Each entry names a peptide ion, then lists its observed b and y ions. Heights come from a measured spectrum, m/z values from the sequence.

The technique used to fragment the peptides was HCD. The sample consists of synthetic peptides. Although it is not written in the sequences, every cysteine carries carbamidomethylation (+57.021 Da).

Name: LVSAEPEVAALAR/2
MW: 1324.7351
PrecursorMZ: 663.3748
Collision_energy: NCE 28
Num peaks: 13
175.12 22 y1+
213.16 33 b2+
246.16 7 y2+
300.19 9 b3+
359.24 12 y3+
371.23 7 b4+
413.74 29 y8++
500.27 14 b5+
825.44 10 b8+
826.48 100 y8+
955.52 15 y9+
1026.56 10 y10+
1113.59 45 y11+

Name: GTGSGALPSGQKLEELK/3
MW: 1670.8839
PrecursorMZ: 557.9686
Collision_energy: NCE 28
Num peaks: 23
147.11 7 y1+
159.08 25 b2+
216.10 5 b3+
260.20 14 y2+
303.13 5 b4+
389.24 2 y3+
472.77 1 y8++
516.29 4 y9++
518.28 2 y4+
521.27 1 b12++
564.82 100 y10++
621.36 41 y11++
631.37 4 y5+
656.88 17 y12++
685.39 49 y13++
728.90 23 y14++
757.41 82 y15++
759.46 2 y6+
887.52 1 y7+
944.54 3 y8+
1031.57 4 y9+
1128.63 37 y10+
1241.71 1 y11+

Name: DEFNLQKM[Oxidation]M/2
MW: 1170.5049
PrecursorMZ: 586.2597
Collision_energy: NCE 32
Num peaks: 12
150.06 18 y1+
245.08 100 b2+
297.09 37 y2+
392.15 14 b3+
425.19 60 y3+
506.19 16 b4+
553.25 23 y4+
619.27 21 b5+
666.33 20 y5+
747.33 7 b6+
780.37 27 y6+
927.44 17 y7+